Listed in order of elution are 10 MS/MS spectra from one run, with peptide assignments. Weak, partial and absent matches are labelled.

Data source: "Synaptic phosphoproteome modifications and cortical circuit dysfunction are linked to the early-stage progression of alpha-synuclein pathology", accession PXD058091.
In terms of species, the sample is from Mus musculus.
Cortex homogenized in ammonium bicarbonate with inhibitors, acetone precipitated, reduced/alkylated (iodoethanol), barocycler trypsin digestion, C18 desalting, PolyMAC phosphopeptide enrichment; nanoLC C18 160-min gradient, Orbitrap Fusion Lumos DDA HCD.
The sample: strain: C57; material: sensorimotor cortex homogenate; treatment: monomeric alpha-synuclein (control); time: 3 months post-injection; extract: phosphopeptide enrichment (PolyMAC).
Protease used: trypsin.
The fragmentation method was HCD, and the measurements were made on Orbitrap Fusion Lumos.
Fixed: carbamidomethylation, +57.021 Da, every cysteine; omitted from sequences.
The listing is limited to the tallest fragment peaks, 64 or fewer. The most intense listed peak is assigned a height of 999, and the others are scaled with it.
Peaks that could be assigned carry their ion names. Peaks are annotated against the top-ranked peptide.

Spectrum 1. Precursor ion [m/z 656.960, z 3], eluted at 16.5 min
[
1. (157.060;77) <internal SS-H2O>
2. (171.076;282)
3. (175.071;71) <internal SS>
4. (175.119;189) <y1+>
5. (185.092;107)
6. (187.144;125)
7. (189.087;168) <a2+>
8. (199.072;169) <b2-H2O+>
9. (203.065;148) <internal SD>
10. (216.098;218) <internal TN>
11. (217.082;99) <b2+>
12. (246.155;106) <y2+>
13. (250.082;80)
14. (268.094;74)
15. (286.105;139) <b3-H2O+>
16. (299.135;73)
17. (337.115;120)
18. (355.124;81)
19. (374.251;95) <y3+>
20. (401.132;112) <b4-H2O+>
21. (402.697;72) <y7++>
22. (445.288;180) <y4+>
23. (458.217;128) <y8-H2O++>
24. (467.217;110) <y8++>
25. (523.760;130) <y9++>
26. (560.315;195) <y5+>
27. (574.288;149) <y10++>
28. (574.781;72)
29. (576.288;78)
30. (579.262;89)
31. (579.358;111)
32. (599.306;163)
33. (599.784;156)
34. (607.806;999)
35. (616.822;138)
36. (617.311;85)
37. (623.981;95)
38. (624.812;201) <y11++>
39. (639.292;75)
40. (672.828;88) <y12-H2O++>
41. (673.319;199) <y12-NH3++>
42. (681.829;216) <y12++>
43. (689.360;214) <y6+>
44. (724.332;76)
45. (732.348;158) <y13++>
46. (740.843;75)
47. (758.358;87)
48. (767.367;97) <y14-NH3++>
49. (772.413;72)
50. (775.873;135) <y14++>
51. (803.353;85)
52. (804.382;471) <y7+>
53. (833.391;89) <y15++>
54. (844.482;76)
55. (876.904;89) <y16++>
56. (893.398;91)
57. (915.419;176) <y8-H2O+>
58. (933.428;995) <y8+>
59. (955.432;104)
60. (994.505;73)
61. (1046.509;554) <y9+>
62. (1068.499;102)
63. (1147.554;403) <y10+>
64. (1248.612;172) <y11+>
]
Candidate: ESSDSTNTTIEDEDAKAR
ID confidence: confident, 99%

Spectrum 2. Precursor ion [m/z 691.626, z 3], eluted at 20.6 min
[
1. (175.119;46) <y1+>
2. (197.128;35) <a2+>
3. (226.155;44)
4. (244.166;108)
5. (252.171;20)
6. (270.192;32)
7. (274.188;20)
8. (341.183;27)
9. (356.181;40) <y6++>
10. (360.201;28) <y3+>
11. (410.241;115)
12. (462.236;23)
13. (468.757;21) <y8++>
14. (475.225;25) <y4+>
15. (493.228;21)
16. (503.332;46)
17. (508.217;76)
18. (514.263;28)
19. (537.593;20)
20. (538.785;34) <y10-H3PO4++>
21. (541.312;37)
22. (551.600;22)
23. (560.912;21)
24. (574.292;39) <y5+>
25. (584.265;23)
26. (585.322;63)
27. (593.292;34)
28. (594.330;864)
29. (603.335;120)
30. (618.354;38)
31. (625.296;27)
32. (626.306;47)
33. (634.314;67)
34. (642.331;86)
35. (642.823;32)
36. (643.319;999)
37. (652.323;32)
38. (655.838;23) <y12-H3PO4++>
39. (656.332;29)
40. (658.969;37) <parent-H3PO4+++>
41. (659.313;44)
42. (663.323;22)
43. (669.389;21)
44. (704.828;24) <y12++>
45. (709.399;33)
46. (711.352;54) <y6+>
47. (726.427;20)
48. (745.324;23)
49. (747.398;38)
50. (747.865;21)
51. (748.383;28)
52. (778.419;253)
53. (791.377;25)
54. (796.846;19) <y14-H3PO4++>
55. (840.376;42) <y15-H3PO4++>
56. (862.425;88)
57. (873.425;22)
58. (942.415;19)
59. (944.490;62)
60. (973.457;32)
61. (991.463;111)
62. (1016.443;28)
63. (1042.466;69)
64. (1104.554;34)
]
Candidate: [Gln->pyro-Glu]-QIASDS[Phospho]PHAS[Phospho]PKHVDANR
ID confidence: probable, 85%

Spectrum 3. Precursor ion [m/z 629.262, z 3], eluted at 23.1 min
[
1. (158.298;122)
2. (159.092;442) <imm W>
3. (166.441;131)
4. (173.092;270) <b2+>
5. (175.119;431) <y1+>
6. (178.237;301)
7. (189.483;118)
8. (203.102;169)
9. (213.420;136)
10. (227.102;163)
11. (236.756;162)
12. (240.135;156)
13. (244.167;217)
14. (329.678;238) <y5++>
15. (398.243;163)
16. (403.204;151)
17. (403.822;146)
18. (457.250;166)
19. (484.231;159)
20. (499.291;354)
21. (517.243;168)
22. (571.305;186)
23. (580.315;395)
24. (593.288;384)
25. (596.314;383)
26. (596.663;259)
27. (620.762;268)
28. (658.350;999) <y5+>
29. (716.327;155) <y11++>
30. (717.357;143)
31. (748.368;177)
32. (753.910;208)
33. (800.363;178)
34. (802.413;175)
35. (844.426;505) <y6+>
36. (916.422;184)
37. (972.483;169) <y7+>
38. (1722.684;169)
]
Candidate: TAS[Phospho]DSDEQQWPEEKR
ID confidence: likely, 80%

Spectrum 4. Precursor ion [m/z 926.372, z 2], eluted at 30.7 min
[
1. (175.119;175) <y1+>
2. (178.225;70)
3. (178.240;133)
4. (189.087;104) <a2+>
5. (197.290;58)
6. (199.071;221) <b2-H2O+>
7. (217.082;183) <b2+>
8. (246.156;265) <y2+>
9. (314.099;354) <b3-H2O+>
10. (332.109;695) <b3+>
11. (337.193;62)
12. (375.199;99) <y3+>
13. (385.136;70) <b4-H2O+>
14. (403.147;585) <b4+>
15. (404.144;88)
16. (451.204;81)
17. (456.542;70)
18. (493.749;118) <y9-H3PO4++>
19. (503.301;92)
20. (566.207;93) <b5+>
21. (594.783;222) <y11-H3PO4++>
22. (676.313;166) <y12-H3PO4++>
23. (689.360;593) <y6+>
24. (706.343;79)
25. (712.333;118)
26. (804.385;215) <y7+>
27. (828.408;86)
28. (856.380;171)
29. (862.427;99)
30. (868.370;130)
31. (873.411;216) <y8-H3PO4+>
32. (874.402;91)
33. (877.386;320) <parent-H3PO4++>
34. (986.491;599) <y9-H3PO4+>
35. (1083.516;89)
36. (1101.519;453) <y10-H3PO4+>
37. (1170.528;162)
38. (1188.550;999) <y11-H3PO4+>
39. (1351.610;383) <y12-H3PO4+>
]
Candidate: DTDAYSDLS[Phospho]DGEKEAR
ID confidence: confident, 99%

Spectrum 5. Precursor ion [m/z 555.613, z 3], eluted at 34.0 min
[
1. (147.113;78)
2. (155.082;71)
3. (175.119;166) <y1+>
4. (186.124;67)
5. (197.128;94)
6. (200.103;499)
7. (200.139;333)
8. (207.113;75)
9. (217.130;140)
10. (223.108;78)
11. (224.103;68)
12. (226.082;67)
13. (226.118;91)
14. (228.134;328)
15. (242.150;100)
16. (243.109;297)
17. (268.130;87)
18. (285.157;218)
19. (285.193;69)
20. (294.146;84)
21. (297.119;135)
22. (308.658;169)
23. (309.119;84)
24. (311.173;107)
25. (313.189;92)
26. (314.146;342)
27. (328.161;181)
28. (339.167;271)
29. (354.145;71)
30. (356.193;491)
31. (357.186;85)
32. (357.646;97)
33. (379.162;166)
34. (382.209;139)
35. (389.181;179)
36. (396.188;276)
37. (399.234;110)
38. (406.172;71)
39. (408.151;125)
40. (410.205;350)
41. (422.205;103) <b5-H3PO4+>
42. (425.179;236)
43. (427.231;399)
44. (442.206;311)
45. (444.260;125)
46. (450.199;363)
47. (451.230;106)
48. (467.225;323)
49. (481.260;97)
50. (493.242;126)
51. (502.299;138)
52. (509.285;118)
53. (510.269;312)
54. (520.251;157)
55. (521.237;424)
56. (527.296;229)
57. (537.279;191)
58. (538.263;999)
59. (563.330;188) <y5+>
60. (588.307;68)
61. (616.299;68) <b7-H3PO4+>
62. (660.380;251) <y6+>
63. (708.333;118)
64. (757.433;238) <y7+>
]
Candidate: S[Phospho]PSPAPPPPPPPPPPR
ID confidence: likely, 65%
Next best: SPS[Phospho]PAPPPPPPPPPPR (unlikely, 25%)
Too few site-determining ions to place the modification firmly.

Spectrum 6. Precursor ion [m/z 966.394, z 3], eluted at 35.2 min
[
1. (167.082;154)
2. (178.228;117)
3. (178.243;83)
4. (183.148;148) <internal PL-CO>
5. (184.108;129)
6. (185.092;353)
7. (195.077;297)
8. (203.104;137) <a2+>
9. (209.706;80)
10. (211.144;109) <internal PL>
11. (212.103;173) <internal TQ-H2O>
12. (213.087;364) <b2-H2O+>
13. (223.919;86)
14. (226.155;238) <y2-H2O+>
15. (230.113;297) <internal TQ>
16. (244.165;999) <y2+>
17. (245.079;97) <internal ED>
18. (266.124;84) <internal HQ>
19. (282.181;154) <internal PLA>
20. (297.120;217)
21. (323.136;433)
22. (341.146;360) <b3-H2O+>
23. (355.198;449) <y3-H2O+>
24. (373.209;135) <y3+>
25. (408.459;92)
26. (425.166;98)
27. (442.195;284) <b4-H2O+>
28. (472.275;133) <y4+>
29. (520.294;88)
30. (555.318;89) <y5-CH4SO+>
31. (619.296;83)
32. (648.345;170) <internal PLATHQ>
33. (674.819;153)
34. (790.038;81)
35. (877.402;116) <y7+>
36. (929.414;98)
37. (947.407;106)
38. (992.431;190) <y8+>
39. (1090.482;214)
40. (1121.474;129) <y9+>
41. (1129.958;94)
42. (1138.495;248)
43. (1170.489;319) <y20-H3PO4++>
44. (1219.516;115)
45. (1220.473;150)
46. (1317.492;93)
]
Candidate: ETQTPLATHQS[Phospho]EEDEEDEEM[Oxidation]VEPK
ID confidence: possible, 45%
Next best: ETQTPLAT[Phospho]HQSEEDEEDEEM[Oxidation]VEPK (unlikely, 25%); ETQT[Phospho]PLATHQSEEDEEDEEM[Oxidation]VEPK (unlikely, 15%); ET[Phospho]QTPLATHQSEEDEEDEEM[Oxidation]VEPK (unlikely, 5%)
Too few site-determining ions to place the modification firmly.

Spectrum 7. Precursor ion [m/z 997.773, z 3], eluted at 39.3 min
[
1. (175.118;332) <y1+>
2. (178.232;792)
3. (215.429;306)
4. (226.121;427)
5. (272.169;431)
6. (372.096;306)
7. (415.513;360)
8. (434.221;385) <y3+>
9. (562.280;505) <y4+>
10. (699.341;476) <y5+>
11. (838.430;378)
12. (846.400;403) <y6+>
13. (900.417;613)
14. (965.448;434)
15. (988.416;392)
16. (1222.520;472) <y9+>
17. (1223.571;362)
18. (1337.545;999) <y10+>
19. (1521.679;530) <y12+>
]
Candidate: GTADETSKS[Phospho]GKQSIAIDDCTFHQCVR
ID confidence: unlikely, 25%
Next best: GTADETS[Phospho]KSGKQSIAIDDCTFHQCVR (unlikely, 25%); GTADET[Phospho]SKSGKQSIAIDDCTFHQCVR (unlikely, 15%); GT[Phospho]ADETSKSGKQSIAIDDCTFHQCVR (unlikely, 10%)
Too few site-determining ions to place the modification firmly.

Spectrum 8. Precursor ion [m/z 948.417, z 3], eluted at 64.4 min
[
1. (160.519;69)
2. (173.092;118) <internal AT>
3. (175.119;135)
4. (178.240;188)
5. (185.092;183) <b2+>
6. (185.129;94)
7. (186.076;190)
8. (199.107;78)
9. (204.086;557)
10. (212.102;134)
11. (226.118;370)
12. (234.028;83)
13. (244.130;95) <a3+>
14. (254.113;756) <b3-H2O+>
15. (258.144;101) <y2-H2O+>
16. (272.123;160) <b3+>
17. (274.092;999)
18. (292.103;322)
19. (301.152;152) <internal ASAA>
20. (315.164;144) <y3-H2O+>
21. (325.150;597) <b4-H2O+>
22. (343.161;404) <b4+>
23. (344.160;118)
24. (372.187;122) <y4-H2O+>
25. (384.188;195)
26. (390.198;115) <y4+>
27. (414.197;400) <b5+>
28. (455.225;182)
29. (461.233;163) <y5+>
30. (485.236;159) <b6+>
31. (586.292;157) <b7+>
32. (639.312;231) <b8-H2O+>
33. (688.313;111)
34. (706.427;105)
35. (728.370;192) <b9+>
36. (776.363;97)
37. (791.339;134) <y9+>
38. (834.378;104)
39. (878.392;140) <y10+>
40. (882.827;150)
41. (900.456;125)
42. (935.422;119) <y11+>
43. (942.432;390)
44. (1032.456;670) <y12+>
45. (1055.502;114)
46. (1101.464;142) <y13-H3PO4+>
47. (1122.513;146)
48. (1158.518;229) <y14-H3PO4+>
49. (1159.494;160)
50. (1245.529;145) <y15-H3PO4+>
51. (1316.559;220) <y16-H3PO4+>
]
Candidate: [Acetyl]-AASAAATAAASAATAASAASGS[Phospho]PGSGEGSAGGEK
ID confidence: probable, 90%

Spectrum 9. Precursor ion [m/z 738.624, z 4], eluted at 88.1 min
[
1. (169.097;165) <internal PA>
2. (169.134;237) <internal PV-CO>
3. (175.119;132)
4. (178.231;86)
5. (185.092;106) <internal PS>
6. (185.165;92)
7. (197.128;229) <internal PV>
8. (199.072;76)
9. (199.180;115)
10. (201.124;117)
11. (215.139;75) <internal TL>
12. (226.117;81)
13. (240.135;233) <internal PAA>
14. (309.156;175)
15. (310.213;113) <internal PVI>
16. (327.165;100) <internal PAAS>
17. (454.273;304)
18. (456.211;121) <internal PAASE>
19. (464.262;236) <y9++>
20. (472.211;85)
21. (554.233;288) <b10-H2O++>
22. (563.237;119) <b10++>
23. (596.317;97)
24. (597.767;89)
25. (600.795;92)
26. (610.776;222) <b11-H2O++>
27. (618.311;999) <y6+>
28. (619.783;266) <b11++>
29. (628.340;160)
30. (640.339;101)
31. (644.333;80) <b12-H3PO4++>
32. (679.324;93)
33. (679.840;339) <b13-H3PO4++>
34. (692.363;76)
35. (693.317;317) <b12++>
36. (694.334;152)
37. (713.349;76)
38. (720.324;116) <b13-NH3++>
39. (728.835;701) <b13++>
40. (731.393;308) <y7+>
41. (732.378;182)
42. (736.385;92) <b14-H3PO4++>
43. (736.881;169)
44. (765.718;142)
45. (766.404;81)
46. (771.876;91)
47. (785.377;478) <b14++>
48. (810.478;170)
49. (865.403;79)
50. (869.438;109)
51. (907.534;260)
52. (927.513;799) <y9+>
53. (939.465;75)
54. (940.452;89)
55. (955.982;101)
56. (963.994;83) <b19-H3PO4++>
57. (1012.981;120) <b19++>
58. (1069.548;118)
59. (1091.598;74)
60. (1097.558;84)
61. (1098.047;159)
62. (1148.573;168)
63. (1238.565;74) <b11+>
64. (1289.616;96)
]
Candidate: RRGSGS[Phospho]VDETLFALPAASEPVIPSSAEK
ID confidence: possible, 40%
Next best: RRGS[Phospho]GSVDETLFALPAASEPVIPSSAEK (unlikely, 35%); RRGSGSVDET[Phospho]LFALPAASEPVIPSSAEK (unlikely, 15%)
Too few site-determining ions to place the modification firmly.

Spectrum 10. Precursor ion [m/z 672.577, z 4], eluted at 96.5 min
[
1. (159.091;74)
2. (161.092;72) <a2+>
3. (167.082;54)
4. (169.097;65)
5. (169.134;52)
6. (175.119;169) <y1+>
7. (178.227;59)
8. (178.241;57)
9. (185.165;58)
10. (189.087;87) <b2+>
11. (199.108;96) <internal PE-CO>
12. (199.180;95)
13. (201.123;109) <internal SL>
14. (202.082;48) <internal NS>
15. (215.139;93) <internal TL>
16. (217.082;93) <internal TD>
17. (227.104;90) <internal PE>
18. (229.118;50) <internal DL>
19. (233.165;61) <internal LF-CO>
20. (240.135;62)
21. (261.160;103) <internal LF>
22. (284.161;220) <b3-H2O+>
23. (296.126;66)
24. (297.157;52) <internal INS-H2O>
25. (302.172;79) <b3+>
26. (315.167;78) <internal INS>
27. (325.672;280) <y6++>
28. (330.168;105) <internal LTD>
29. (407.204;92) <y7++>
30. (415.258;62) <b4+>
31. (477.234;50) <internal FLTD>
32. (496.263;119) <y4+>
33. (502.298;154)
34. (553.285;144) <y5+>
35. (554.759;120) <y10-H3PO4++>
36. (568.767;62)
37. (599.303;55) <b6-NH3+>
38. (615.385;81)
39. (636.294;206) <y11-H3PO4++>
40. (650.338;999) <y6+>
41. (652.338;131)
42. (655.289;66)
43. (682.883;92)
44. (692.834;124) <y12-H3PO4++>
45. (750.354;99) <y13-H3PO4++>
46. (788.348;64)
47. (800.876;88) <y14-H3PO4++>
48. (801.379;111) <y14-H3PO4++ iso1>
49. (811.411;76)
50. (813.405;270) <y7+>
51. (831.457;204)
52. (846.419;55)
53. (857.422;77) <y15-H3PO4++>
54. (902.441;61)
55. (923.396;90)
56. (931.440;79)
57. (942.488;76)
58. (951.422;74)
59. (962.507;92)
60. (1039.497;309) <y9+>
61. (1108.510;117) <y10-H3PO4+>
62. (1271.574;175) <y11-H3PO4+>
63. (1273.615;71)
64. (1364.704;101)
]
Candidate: STLINSLFLTDLYS[Phospho]PEYPGPSHR
ID confidence: confident, 99%